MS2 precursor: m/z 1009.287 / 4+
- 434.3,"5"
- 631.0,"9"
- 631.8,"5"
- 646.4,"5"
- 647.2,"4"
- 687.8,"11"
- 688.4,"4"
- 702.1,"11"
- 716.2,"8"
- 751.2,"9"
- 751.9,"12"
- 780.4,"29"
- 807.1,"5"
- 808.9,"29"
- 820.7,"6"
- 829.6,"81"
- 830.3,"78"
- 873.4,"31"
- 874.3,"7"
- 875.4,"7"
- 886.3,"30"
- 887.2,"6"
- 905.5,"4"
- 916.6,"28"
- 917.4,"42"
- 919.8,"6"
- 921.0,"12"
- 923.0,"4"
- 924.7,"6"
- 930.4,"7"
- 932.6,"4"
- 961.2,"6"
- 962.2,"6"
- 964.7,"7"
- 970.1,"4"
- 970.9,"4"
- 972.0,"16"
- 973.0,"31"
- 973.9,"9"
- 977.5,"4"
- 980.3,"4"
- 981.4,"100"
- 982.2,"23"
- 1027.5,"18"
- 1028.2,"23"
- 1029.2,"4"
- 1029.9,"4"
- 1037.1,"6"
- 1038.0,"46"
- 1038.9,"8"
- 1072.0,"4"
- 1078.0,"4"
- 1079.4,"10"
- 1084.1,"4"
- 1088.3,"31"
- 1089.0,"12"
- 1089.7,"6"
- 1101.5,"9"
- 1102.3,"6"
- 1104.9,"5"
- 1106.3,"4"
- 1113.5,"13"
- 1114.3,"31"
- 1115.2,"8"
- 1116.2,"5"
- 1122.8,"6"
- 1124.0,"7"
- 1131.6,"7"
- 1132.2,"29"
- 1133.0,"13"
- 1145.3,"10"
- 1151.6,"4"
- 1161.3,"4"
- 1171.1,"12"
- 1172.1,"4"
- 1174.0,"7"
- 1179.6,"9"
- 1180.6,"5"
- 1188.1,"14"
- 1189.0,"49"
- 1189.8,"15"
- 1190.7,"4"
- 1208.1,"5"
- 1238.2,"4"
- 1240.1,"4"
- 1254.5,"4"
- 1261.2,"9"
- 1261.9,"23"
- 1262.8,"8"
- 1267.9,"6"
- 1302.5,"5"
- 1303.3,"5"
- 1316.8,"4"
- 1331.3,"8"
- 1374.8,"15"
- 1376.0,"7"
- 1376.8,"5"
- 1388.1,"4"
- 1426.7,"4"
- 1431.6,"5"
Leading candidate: [iTRAQ8plex]-EVLTGNDEVIGQVLSTLESEDVPYTAALTAVRPSR - 99%
Modifications: an iTRAQ 8-plex tag on the N-terminus
Molecular formula: C168[13C]7H289N46[15N]O61
Monoisotopic mass: 4033.1162 Da
Share of listed intensity explained: 37%
Backbone bonds with an ion: 14 of 34
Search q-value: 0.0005
Source protein: V-type proton ATPase subunit S1 (Atp6ap1, O54715)
Residues: 188-222
Residues the ladder does not order: V2-L3, T4-V9, G11-Q12, D21-V22, P23-R35
Assignments:
434.3  b1
646.4  b3
702.1  y13(2+)
808.9  y15(2+)
873.4  y16(2+)
917.4  y17(2+)
981.4  y18(2+)
1028.2  b17-18(2+)
1038.0  y19(2+)
1088.3  y20(2+)
1101.5  b18(2+)
1132.2  y21(2+)
1145.3  b19(2+)
1179.6  y22-18(2+)
1189.0  y22(2+)
1238.2  y23(2+)
1261.9  b9
1262.8  b9 isotope
1374.8  b10
1376.0  b10 isotope

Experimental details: The sample was taken from Rattus rattus. Rat INS-1E insulinoma cells were treated with palmitate or thapsigargin over a time course (0, 4, 16, 24 h) in biological duplicate, each set labelled with iTRAQ 8-plex. The study maps the beta-cell proteome response to lipotoxicity and ER stress. Recorded for this sample: material: INS-1E insulinoma cells; strain: INS-1E. The protease used was trypsin. These are CID spectra acquired on LTQ Orbitrap Velos. The fragment scans are low resolution (about ±0.5 m/z).